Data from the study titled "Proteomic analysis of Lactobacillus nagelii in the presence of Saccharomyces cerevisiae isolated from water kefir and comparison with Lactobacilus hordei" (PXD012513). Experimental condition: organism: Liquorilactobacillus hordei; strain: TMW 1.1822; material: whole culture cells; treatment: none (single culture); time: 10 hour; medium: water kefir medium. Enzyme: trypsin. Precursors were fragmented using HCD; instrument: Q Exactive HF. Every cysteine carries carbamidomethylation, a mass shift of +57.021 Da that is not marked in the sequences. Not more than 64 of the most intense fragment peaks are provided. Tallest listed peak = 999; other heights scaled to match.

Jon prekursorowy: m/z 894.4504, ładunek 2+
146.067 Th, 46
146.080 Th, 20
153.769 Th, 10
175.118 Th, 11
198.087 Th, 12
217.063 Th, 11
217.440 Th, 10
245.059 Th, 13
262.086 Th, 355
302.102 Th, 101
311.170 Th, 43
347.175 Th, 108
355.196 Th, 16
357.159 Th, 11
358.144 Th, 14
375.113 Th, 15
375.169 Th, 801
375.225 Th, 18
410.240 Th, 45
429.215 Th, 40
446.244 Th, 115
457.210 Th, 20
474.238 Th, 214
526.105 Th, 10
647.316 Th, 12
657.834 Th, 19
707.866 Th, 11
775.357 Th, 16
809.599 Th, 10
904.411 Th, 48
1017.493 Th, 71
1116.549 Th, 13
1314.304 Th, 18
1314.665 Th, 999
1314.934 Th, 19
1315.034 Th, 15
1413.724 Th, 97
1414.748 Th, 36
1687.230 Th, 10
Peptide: M(ox)NLVPTVIEQSAQGER
P(correct): 99%
Modified residues: oxidation on M1
Precursor mass error: -1.2 ppm
Matched intensity: 88%
Backbone bonds with an ion: 9 of 15
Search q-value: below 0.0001
From protein: ATP-dependent Clp protease proteolytic subunit (clpP, A0A3S6QMX2)
Species: Liquorilactobacillus hordei
Observed mass: 1786.886 Da
Labelled peaks:
m/z 175.12: y1
m/z 198.09: b2-CH4SO
m/z 245.06: b2-NH3
m/z 262.09: b2
m/z 311.17: b3-CH4SO
m/z 347.18: a3
m/z 357.16: b3-H2O
m/z 358.14: b3-NH3
m/z 375.17: b3
m/z 410.24: b4-CH4SO
m/z 446.24: a4
m/z 457.21: b4-NH3
m/z 474.24: b4
m/z 647.32: y6
m/z 657.83: y12^2
m/z 775.36: y7
m/z 904.41: y8
m/z 1017.49: y9
m/z 1116.55: y10
m/z 1314.67: y12
m/z 1413.72: y13